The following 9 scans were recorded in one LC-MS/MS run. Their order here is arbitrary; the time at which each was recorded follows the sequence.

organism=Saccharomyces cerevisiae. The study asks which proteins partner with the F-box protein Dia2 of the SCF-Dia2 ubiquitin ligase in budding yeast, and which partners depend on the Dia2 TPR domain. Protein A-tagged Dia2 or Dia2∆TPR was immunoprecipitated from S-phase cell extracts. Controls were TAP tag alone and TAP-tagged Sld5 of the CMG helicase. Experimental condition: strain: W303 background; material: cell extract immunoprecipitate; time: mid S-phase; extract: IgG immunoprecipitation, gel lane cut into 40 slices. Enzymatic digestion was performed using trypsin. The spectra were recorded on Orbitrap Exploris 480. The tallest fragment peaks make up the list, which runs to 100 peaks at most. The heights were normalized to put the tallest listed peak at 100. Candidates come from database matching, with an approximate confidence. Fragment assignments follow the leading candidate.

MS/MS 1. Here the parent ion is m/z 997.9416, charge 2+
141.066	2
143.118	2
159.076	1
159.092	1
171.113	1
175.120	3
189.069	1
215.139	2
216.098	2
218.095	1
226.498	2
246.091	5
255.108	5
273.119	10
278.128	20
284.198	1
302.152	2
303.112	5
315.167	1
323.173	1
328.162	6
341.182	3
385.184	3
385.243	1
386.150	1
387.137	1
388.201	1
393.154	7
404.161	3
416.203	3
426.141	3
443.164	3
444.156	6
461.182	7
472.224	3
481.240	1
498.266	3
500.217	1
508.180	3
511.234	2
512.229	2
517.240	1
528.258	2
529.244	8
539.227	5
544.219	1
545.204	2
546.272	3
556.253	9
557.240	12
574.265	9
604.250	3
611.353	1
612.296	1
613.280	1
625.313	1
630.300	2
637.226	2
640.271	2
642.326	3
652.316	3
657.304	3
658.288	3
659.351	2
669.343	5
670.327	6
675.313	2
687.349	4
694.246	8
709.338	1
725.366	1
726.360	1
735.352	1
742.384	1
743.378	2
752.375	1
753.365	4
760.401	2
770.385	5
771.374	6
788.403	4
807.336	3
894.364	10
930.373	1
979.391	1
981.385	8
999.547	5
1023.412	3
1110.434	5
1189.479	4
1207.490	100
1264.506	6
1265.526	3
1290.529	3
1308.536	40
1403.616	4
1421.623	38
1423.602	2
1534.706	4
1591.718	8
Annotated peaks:
  141.066 b2-H2O
  143.118 int(GI-CO)
  159.076 b2
  171.113 int(GI)
  175.120 y1
  189.069 int(MG)
  215.139 int(LT)
  216.098 int(TN)
  218.095 int(NM-CO)
  246.091 int(NM)
  255.108 b3-H2O
  273.119 b3
  278.128 y2
  284.198 int(GIL)
  302.152 int(MGI)
  303.112 int(NMG)
  385.243 int(GILT)
  386.150 b4-H2O
  387.137 b4-NH3
  393.154 y3
  404.161 b4
  443.164 b5-H2O
  444.156 b5-NH3
  461.182 b5
  508.180 y4
  546.272 a6
  556.253 b6-H2O
  557.240 b6-NH3
  574.265 b6
  604.250 y11²⁺
  637.226 y5
  659.351 a7
  669.343 b7-H2O
  670.327 b7-NH3
  687.349 b7
  694.246 y6
  760.401 a8
  770.385 b8-H2O
  771.374 b8-NH3
  788.403 b8
  807.336 y7
  894.364 y8
  1023.412 y9
  1110.434 y10
  1189.479 y11-H2O
  1207.490 y11
  1290.529 y12-H2O
  1308.536 y12
  1403.616 y13-H2O
  1421.623 y13
  1534.706 y14
  1591.718 y15
Best candidate: GTNMGILTPSESLGEDDCR, 0.99
Eluted at 22.9 min

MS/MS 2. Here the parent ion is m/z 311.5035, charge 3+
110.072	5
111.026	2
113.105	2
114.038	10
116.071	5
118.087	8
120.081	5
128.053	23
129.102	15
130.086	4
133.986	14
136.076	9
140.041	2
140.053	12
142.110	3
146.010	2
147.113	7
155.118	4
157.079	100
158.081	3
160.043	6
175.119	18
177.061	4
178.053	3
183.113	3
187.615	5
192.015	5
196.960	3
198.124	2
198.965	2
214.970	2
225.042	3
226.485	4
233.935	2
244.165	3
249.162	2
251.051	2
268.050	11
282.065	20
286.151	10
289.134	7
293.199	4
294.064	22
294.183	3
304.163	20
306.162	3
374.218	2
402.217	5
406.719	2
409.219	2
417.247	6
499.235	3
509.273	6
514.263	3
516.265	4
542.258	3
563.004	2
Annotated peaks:
  175.119 y1
  286.151 y2-H2O
  289.134 b2
  304.163 y2
  402.217 b3
  417.247 y3
  499.235 b4-NH3
  514.263 y4-NH3
  516.265 b4
Best candidate: KC[+57.0215]INIER, 0.98
Eluted at 11.0 min

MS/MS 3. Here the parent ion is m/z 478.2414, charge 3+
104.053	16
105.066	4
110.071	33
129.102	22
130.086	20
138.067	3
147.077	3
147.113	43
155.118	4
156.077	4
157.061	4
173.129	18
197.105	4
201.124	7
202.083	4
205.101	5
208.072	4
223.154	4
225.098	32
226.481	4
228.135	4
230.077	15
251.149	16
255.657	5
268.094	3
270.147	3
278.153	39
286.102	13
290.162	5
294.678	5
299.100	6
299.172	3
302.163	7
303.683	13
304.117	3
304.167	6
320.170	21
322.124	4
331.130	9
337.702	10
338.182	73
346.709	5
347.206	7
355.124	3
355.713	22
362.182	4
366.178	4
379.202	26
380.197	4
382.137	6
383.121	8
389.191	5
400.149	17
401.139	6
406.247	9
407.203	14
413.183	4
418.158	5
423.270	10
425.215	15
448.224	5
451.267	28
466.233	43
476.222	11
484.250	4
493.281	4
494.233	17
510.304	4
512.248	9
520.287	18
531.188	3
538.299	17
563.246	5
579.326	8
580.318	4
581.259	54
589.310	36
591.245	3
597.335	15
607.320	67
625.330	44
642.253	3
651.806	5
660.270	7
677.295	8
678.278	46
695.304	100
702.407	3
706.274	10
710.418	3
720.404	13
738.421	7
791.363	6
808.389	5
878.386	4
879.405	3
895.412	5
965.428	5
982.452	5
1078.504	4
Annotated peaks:
  104.053 immonium M
  110.071 immonium H
  129.102 y1-H2O
  130.086 y1-NH3
  147.113 y1
  173.129 a2
  197.105 int(SH-CO)
  201.124 b2
  202.083 int(ND-CO)
  223.154 int(HL-CO)
  225.098 int(SH)
  228.135 int(LN)
  230.077 int(ND)
  251.149 int(HL)
  278.153 y2
  286.102 int(DST-H2O)
  304.117 int(DST)
  304.167 b6-H2O²⁺
  320.170 b3-H2O
  338.182 b3
  379.202 y3
  418.158 int(NDST)
  423.270 a4
  425.215 int(SHLS)
  448.224 y4-H2O
  451.267 b4
  466.233 y4
  484.250 b9²⁺
  510.304 a5
  520.287 b5-H2O
  538.299 b5
  563.246 y5-H2O
  581.259 y5
  597.335 a6
  607.320 b6-H2O
  625.330 b6
  651.806 y12-NH3²⁺
  677.295 y6-H2O
  678.278 y6-NH3
  695.304 y6
  710.418 a7
  720.404 b7-H2O
  738.421 b7
  791.363 y7-NH3
  808.389 y7
  878.386 y8-NH3
  895.412 y8
  965.428 y9-NH3
  982.452 y9
  1078.504 y10-NH3
Best candidate: LSHLSSLNDSTMK, 0.99
Eluted at 14.1 min

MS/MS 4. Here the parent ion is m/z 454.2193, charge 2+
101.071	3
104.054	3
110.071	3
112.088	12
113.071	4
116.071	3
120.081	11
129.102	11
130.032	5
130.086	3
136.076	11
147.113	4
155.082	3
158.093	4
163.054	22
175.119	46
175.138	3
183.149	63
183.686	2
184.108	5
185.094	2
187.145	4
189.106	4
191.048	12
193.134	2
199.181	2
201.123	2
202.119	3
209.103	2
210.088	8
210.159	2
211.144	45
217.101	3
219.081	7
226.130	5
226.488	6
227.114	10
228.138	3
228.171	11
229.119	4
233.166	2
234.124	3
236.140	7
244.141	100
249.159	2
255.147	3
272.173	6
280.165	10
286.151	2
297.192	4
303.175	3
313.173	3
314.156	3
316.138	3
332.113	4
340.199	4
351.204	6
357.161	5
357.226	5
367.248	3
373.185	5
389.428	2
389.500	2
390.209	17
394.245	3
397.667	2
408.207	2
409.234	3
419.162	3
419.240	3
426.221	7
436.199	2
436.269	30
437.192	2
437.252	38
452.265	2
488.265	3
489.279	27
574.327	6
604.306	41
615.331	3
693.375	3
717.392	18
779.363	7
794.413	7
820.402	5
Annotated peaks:
  101.071 immonium Q
  112.088 immonium R-NH3
  158.093 y1-NH3
  163.054 a2
  175.119 y1
  191.048 b2
  236.140 y4-H2O²⁺
  286.151 y2-NH3
  303.175 y2
  373.185 y3-NH3
  390.209 y3
  419.162 b4
  489.279 y4
  604.306 y5
  717.392 y6
  820.402 y7
Best candidate: SCLDVSQR, 0.99
Eluted at 16.3 min

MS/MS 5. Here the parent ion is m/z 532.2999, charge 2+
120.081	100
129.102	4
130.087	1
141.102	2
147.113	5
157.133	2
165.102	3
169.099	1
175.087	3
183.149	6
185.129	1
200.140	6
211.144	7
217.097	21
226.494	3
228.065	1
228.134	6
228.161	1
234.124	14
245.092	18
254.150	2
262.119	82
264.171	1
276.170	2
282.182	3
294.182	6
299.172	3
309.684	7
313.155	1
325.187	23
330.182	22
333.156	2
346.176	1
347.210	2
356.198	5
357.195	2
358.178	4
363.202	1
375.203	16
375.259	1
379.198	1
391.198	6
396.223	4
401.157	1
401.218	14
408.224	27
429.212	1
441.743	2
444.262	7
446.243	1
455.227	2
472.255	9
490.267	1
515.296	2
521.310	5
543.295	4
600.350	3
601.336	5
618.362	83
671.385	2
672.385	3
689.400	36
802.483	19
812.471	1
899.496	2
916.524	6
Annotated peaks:
  120.081 immonium F
  129.102 y1-H2O
  130.087 y1-NH3
  141.102 int(AP-CO)
  147.113 y1
  157.133 int(LA-CO)
  169.099 int(AP)
  183.149 int(PI-CO)
  185.129 int(LA)
  200.140 int(NL-CO)
  211.144 int(PI)
  228.134 int(NL)
  234.124 a2
  245.092 b2-NH3
  262.119 b2
  276.170 y2-H2O
  282.182 int(LAP)
  294.182 y2
  299.172 int(NLA)
  309.684 y5²⁺
  325.187 int(PIN)
  347.210 a3
  357.195 b3-H2O
  358.178 b3-NH3
  375.203 b3
  391.198 y3-NH3
  396.223 int(NLAP)
  408.224 y3
  429.212 b4-NH3
  446.243 b4
  472.255 int(PINF)
  515.296 a5
  521.310 y4
  543.295 b5
  601.336 y5-NH3
  618.362 y5
  689.400 y6
  802.483 y7
  899.496 y8-NH3
  916.524 y8
Best candidate: FNLAPINFK, 0.99
Eluted at 23.9 min

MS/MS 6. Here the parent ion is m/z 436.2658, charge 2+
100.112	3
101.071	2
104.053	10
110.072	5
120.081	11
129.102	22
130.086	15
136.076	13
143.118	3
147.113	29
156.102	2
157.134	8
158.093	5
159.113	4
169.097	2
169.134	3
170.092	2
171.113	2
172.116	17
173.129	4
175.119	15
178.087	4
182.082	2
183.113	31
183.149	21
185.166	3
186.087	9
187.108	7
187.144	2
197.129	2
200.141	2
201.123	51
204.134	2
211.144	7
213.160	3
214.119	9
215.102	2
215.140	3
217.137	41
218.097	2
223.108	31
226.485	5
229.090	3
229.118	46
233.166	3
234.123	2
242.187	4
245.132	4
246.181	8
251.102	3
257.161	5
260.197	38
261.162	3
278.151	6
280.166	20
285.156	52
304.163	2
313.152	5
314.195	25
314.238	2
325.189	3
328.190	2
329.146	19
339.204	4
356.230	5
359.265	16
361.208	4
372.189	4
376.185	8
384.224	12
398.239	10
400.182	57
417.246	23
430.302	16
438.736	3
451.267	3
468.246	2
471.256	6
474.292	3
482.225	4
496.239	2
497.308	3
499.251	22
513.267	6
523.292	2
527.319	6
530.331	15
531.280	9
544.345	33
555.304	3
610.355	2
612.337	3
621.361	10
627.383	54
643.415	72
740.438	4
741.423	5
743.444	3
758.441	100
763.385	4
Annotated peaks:
  129.102 y1-H2O
  130.086 y1-NH3
  147.113 y1
  201.123 a2
  229.118 b2
  242.187 y2-H2O
  260.197 y2
  285.156 int(VNA)
  328.190 b3
  329.146 int(DVN)
  359.265 y3
  384.224 int(VNAV)
  398.239 int(NAVL)
  400.182 int(DVNA)
  430.302 y4
  496.239 b5-NH3
  513.267 b5
  527.319 y5-NH3
  544.345 y5
  612.337 b6
  643.415 y6
  758.441 y7
Best candidate: LDVNAVLK, 0.99
Eluted at 19.4 min

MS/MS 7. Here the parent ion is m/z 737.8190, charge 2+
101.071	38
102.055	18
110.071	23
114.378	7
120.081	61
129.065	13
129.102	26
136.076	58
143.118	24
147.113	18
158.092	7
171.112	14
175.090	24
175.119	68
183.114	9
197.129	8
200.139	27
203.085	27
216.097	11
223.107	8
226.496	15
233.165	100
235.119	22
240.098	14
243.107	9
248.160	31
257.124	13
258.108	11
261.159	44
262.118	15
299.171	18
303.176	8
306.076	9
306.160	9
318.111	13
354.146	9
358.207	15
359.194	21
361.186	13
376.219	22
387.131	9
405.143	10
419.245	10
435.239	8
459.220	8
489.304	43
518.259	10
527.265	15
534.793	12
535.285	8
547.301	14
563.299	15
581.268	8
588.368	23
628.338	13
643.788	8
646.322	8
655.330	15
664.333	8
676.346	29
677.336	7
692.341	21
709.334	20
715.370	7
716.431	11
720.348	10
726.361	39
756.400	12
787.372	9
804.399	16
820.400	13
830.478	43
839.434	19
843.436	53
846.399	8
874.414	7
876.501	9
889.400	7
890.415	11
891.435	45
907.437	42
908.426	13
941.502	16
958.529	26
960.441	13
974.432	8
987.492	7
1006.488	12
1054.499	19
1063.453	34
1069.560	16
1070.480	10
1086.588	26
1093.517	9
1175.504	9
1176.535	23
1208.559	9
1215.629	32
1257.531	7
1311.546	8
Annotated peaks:
  101.071 immonium Q
  102.055 immonium E
  136.076 immonium Y
  158.092 y1-NH3
  175.090 a2
  175.119 y1
  203.085 b2
  318.111 b3
  387.131 b4-H2O
  405.143 b4
  435.239 y3
  563.299 y4
  628.338 y5-CH4SO
  692.341 y5
  756.400 y6-CH4SO
  820.400 y6
  843.436 y7-CH4SO
  890.415 y7-NH3
  907.437 y7
  1208.559 y10-CH4SO
Best candidate: VCDSYSQEQIM[+15.9949]R, 0.99
Eluted at 17.1 min

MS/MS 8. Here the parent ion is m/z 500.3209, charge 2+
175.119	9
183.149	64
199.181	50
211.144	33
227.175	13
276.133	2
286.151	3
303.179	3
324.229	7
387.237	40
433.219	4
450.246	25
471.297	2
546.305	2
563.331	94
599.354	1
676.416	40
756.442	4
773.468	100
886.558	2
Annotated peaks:
  175.119 y1
  183.149 int(LP-CO)
  199.181 a2
  211.144 int(LP)
  227.175 b2
  276.133 int(FQ)
  286.151 y2-NH3
  303.179 y2
  324.229 b3
  387.237 y6²⁺
  433.219 y3-NH3
  450.246 y3
  471.297 int(PIIF)
  546.305 y4-NH3
  563.331 y4
  599.354 int(PIIFQ)
  676.416 y5
  756.442 y6-NH3
  773.468 y6
  886.558 y7
Best candidate: ILPIIFQR, 0.99
Eluted at 24.3 min

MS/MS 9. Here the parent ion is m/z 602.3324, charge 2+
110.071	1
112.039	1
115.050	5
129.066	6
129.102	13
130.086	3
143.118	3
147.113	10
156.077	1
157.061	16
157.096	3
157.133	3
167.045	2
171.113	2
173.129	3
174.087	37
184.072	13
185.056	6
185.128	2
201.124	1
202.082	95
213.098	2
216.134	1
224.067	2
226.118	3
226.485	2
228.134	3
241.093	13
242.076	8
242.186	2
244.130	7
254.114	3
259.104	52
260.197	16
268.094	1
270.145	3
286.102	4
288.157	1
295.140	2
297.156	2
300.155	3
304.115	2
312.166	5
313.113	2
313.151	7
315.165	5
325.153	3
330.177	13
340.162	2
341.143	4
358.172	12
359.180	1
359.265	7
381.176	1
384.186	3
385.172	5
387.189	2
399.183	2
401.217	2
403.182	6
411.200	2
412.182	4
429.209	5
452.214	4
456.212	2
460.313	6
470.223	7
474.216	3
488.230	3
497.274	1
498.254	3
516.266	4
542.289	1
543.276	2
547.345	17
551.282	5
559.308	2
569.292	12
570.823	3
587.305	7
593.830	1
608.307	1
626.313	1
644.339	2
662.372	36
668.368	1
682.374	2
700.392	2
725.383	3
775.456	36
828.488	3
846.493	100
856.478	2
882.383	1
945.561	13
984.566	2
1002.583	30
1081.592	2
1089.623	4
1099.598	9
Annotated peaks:
  129.102 y1-H2O
  130.086 y1-NH3
  143.118 int(VA-CO)
  147.113 y1
  157.096 int(GV)
  157.133 int(AI-CO)
  171.113 int(VA)
  173.129 int(TV-CO)
  174.087 a2
  184.072 b2-H2O
  185.056 b2-NH3
  185.128 int(AI)
  201.124 int(TV)
  202.082 b2
  226.118 int(SGV-H2O)
  228.134 int(GVA)
  241.093 b3-H2O
  242.076 b3-NH3
  242.186 y2-H2O
  244.130 int(SGV)
  259.104 b3
  260.197 y2
  270.145 int(STV-H2O)
  286.102 int(DST-H2O)
  288.157 int(STV)
  300.155 int(AID)
  304.115 int(DST)
  315.165 int(SGVA)
  330.177 a4
  340.162 b4-H2O
  341.143 b4-NH3
  358.172 b4
  359.265 y3
  387.189 int(AIDS)
  401.217 a5
  403.182 int(DSTV)
  411.200 b5-H2O
  412.182 b5-NH3
  429.209 b5
  460.313 y4
  542.289 b6
  547.345 y5
  662.372 y6
  775.456 y7
  828.488 y8-H2O
  846.493 y8
  945.561 y9
  984.566 y10-H2O
  1002.583 y10
  1089.623 y11
Best candidate: NSGVAIDSTVLK, 0.99
Eluted at 18.0 min